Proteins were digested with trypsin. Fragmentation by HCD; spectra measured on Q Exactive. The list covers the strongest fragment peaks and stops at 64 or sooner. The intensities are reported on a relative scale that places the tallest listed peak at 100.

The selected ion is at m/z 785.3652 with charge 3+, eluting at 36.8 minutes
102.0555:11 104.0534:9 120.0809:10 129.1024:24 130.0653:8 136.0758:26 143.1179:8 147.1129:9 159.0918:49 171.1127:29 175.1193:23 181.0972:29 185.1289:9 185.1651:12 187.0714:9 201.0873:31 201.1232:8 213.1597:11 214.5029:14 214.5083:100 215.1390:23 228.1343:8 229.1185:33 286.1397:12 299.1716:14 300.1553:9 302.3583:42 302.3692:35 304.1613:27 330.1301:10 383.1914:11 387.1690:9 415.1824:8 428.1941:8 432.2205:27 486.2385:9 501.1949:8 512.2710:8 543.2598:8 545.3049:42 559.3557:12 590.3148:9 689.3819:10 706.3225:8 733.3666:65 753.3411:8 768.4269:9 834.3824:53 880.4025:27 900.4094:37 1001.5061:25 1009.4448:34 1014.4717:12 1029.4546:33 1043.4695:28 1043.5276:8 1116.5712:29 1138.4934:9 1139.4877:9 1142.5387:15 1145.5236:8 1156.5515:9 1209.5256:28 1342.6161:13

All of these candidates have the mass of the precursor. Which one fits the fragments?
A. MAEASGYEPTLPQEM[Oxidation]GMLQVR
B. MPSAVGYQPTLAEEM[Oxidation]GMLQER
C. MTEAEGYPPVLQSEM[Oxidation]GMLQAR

Answer: B

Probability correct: 99%
Peak labels:
733.3666	y6
834.3824	b8
545.3049	y4
1009.4448	y8
1209.5256	y10
880.4025	y7
432.2205	y3
304.1613	y2
136.0758	imm. Y
175.1193	y1
1014.4717	b10-H2O
102.0555	imm. E
330.1301	internal-AEE
387.1690	b4
486.2385	b5
1139.4877	y9 isotope
1138.4934	y9
104.0534	imm. M
543.2598	b6
706.3225	b7
1145.5236	y10-CH4SO
512.2710	internal-PTLAE
228.1343	internal-AVG